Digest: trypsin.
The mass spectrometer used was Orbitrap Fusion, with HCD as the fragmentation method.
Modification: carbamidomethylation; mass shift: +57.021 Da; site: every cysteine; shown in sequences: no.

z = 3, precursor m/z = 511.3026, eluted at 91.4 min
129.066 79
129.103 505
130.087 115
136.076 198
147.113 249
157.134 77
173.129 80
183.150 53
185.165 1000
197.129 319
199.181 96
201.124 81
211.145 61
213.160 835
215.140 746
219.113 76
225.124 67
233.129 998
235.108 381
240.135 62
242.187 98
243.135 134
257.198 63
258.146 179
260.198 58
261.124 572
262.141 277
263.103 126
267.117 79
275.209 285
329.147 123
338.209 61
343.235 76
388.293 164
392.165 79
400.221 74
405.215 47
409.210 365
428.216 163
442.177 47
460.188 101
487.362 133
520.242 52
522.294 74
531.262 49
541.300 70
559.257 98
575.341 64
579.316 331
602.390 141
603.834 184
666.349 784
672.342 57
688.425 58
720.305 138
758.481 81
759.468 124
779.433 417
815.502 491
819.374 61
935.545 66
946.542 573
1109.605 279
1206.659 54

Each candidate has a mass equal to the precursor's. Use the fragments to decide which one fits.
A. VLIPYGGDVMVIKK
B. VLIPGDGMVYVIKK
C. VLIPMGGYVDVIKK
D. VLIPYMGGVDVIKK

Which one? D, VLIPYMGGVDVIKK. How many b and y ions does each candidate match? 9 for A, 8 for B, 9 for C and 12 for D.

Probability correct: 0.99
Labelled peaks: y1-H2O (129.103), y1-NH3 (130.087), imm Y (136.076), y1 (147.113), a2 (185.165), b2 (213.160), y2-H2O (257.198), y2 (275.209), internal GGVD (329.147), y3 (388.293), internal PYM (392.165), y4 (487.362), y5 (602.390), y11++ (603.834), y7 (758.481), y8 (815.502), y9 (946.542), y10 (1109.605), y11 (1206.659)